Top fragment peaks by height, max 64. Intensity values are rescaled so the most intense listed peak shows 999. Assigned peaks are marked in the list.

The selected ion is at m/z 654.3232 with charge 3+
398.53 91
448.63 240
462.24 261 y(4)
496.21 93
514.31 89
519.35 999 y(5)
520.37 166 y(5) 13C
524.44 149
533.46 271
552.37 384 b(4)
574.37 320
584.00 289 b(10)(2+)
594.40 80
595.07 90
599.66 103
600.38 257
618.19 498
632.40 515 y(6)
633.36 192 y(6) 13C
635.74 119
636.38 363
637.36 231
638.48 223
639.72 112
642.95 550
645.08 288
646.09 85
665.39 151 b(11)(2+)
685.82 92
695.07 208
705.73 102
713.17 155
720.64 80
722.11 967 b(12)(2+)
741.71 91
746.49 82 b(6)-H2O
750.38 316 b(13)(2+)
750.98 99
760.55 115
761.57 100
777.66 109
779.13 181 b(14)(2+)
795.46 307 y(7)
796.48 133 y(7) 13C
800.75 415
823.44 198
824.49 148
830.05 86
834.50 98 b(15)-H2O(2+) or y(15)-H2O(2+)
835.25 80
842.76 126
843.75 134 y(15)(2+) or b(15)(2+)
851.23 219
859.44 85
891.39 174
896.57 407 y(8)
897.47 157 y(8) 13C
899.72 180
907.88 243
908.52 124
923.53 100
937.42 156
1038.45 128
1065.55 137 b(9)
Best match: KFYLPDDSVTYIGGEEK
Posterior probability: 99%
PTMs: none
Molecular formula: C90H133N19O30
Matched intensity: 43%
Cleavages seen: 7 of 16

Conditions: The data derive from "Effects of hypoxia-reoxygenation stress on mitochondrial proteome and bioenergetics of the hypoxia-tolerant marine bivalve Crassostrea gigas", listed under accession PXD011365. Organism: Magallana gigas. Peptides were produced with trypsin as the protease. Note that fragmentation was by CID. Fragment tolerance: 0.5 m/z.